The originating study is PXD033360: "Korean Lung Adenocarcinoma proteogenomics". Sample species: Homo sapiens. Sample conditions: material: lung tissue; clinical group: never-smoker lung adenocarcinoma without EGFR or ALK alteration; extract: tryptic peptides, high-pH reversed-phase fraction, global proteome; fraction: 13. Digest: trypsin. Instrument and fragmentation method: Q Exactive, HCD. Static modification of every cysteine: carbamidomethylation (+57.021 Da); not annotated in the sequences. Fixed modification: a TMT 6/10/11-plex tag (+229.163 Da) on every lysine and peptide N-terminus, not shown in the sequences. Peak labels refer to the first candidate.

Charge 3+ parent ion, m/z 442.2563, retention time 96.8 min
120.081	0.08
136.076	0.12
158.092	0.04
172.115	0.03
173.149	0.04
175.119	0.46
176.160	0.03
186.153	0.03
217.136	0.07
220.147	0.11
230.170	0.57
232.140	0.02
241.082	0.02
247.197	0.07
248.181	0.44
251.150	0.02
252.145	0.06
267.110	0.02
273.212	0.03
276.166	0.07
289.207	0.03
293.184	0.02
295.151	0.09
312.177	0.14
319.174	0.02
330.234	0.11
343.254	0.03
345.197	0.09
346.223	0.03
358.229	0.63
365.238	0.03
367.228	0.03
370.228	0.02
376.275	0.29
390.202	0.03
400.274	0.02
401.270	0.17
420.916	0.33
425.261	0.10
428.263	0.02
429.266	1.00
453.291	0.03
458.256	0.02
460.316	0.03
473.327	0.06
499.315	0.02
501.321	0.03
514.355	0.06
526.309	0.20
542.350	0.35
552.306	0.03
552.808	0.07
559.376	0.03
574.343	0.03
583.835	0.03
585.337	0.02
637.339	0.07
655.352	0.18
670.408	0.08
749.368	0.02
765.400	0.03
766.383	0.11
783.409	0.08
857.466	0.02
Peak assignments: 175.119: y1 +R; 312.177: y2 +H; 425.261: y3 +L; 526.309: y4 +T; 655.352: y5 +E; 783.409: y6 +Q; 358.229: b1 +Q; 429.266: b2 +A; 542.350: b3 +L; 670.408: b4 +Q; 158.092: y1-NH3; 295.151: y2-NH3; 637.339: y5-H2O; 319.174: y5-H2O(2+); 765.400: y6-H2O; 766.383: y6-NH3; 330.234: a1; 401.270: a2; 514.355: a3; 251.150: int LH; 230.170: tag ion
What it could be:
1) QALQETLHR (0.99)
Precursor mass error: +0.7 ppm
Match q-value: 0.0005
Protein: Unconventional myosin-IXb (MYO9B, Q13459)
Protein's organism: Homo sapiens
Residues whose order the peaks leave open: none